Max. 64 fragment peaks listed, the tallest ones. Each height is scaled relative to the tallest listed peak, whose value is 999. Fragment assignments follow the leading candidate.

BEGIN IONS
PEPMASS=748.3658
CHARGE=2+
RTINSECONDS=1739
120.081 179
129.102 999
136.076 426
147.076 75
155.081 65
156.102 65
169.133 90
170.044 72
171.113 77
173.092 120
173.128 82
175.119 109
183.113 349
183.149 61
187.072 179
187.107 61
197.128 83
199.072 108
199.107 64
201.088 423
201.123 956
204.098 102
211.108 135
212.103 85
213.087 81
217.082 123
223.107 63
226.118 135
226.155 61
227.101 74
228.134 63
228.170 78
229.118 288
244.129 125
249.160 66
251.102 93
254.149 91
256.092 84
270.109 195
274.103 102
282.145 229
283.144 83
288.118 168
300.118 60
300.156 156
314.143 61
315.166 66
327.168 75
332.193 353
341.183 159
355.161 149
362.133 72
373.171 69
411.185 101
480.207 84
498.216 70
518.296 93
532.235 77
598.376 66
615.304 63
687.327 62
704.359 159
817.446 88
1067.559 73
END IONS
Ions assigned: y(2) (204.098), y(3) (332.193), y(5) (518.296), y(7) (704.359), y(8) (817.446), b(2) (229.118), b(3) (300.156), y(2)-17 (187.072), y(3)-17 (315.166), y(7)-17 (687.327), b(2)-18 (211.108), b(3)-18 (282.145), b(4)-18 (411.185), b(5)-18 (498.216), a(2) (201.123), int. GES-18 (256.092), int. AES-18 (270.109), int. GES (274.103), int. AES (288.118), int. GESV (373.171), imm. Y (136.076)
Peptide: EVAESYLGESVKNA
How sure: 0.99
Molecular formula: C64H102N16O25
Calculated monoisotopic mass: 1494.7202 Da
Error: -2.1 ppm
Intensity explained: 44%
Bonds covered: 7 of 13
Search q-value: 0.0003
Observed mass: 1494.717 Da
Peptide ends: one end was not made by the enzyme
Residues the ladder does not order: E1-V2, E4-Y6, G8-E9, S10-V11, N13-A14

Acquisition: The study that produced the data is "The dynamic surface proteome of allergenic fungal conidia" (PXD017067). Recorded for this sample: organism: Alternaria alternata; material: resting conidia. Enzyme: trypsin. Acquisition instrument: Q Exactive.